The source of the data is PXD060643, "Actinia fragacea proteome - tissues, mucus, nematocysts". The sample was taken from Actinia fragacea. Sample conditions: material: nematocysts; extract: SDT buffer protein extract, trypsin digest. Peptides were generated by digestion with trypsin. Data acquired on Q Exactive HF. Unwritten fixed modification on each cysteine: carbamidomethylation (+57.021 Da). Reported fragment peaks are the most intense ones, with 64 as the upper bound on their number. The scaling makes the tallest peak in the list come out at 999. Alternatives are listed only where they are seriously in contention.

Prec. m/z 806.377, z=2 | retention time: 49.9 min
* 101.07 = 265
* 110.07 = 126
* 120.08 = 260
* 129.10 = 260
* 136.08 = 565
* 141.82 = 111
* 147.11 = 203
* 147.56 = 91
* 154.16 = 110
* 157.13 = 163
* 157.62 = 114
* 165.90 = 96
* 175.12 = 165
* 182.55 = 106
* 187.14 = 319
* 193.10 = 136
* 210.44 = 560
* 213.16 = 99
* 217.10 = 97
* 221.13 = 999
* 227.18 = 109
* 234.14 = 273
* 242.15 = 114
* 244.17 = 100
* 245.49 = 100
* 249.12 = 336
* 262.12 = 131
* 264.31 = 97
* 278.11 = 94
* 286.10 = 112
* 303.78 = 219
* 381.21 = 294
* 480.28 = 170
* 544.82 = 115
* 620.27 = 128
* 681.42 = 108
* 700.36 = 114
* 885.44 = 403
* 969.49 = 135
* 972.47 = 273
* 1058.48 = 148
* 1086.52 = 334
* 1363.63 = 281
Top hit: TFGGYNSGGAGYVFSK - confident
Chemical formula: C74H102N18O23
Backbone bonds with an ion: 9 of 15
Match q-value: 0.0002
Source protein: Glycoprotein-N-acetylgalactosamine 3-beta-galactosyltransferase 1 (LOC116305555, A0A6P8IVP2)
Position in protein: 214-229
Neutral mass: 1610.739 Da
Annotation:
147.11	y1
234.14	y2
381.21	y3
480.28	y4
700.36	y6
885.44	y9
972.47	y10
1086.52	y11
1363.63	y14
249.12	b2
129.10	y1-H2O
221.13	a2
262.12	int. FGG
278.11	int. YN
120.08	F immonium
136.08	Y immonium